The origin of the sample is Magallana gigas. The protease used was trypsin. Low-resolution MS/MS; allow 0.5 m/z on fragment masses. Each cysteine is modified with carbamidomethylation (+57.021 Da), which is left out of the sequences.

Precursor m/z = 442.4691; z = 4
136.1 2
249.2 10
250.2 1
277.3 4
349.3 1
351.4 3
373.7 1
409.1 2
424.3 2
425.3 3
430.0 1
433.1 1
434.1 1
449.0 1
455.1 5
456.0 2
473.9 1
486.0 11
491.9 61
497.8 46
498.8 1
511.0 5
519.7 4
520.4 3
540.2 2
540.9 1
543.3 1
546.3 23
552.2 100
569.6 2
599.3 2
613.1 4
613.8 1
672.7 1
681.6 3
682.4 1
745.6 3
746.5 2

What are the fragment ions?
552.2 y13 3+ | 497.8 y12 3+ | 546.3 y13-H2O 3+ | 486.0 y4 | 249.2 a2 | 519.7 y8 2+ | 277.3 b2 | 613.1 y10 2+ | 745.6 b12 2+ | 681.6 y11 2+ | 569.6 y9 2+ | 599.3 y5 | 136.1 Y immonium

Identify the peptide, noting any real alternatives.
LYEHSVEYFLHAMK - near certain